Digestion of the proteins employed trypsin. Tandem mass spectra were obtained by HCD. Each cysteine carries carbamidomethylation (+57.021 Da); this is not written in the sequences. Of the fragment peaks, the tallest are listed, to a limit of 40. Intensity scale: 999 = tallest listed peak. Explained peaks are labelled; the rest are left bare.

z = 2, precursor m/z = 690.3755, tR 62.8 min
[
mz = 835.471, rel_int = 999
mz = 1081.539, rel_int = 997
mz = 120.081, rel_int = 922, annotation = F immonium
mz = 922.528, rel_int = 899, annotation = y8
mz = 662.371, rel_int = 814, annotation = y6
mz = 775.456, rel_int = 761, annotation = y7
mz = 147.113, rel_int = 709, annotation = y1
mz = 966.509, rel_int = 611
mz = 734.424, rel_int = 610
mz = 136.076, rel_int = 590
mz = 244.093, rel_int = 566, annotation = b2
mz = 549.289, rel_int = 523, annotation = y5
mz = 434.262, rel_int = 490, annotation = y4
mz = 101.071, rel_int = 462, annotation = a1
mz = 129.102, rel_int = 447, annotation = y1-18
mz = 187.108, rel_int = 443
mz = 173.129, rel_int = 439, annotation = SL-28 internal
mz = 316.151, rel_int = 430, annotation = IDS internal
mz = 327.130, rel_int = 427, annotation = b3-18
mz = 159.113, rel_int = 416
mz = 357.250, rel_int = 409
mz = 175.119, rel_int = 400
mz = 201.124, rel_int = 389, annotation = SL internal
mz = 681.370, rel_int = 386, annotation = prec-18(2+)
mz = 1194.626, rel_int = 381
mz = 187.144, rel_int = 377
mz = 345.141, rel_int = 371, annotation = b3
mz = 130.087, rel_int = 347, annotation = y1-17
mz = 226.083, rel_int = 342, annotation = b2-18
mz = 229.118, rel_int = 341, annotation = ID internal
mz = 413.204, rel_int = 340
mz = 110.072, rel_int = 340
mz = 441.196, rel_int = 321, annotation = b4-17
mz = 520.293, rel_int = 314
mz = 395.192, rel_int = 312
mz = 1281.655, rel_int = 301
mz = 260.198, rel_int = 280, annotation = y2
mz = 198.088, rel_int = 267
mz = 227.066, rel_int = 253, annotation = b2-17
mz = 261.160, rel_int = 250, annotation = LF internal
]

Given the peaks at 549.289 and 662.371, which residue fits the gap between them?
The interval measures 113.082 and matches leucine or isoleucine (L/I), residue mass 113.084.

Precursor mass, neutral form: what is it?
1378.736 Da, which is the difference m/z − 1.00728 multiplied by 2.

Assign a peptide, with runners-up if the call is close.
- QDTLFLIDSSLK: firm

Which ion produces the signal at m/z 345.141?
Identity of m/z 345.141: b3 - the first 3 residues (QDT), charge 1+.

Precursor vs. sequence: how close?
Since the calculated m/z is 690.3745, the error works out to +1.5 ppm.

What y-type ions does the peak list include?
y1, y2, y4, y5, y6, y7 and y8.

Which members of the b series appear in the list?
b2 and b3.